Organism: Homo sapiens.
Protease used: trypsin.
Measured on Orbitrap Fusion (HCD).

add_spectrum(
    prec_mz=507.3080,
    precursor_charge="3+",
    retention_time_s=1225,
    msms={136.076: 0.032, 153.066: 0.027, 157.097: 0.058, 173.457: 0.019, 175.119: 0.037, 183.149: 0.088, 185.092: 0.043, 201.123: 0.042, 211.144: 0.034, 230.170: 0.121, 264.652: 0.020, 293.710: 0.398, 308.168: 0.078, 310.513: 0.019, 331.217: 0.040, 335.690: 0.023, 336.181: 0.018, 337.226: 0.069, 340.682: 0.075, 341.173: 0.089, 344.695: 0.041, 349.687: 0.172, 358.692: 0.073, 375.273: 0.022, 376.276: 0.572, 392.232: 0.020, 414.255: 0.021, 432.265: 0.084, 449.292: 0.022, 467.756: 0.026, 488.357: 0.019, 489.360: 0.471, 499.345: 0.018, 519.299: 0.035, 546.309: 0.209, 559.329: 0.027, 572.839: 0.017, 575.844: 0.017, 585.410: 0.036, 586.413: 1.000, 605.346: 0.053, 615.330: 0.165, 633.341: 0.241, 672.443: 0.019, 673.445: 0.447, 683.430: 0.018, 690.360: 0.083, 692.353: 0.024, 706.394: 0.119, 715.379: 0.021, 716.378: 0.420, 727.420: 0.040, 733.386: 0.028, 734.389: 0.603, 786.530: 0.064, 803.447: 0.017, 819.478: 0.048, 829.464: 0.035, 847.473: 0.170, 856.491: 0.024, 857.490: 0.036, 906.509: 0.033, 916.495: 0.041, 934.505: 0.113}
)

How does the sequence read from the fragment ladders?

The precursor is at m/z 507.3080, its charge is 3+, and its neutral mass is 1518.902 Da.

Reading the y ions from the C-terminus, with water plus a proton (19.018) as the start:
y1 376.276: +357.258 = K(+229.16)
y2 489.360: +113.084 = L/I
y3 586.413: +97.053 = P
y4 673.445: +87.032 = S
y5 786.530: +113.085 = L/I
Between the last y ion and the whole peptide (MH+): 733.38 = a gap that this step does not resolve

b series, N-terminal residue first, counted from a proton (1.007):
b1 331.217: +330.210 = T with the terminal +229.16
b2 432.265: +101.048 = T
b3 546.309: +114.044 = N
b4 633.341: +87.032 = S
b5 734.389: +101.048 = T
b6 847.473: +113.084 = L/I
b7 934.505: +87.032 = S
Beyond the last b ion, up to the whole peptide (MH+, less water): 567.39 = a gap that this step does not resolve

matched_peptide = (tmt)-TTNSTLSPLK(tmt); calculated_mass = 1518.902 Da. The ladders do not distinguish L from I.

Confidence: 99%
Fragment ions: 157.097 -> internal-SP-CO, 183.149 -> internal-PL-CO, 185.092 -> internal-SP, 201.123 -> internal-LS, 211.144 -> internal-PL, 230.170 -> intact tag, 293.710 -> y3(2+), 331.217 -> b1, 337.226 -> y4(2+), 376.276 -> y1, 414.255 -> b2-H2O, 432.265 -> b2, 489.360 -> y2, 546.309 -> b3, 586.413 -> y3, 605.346 -> a4, 615.330 -> b4-H2O, 633.341 -> b4, 673.445 -> y4, 706.394 -> a5, 716.378 -> b5-H2O, 734.389 -> b5, 786.530 -> y5, 819.478 -> a6, 829.464 -> b6-H2O, 847.473 -> b6, 906.509 -> a7, 916.495 -> b7-H2O, 934.505 -> b7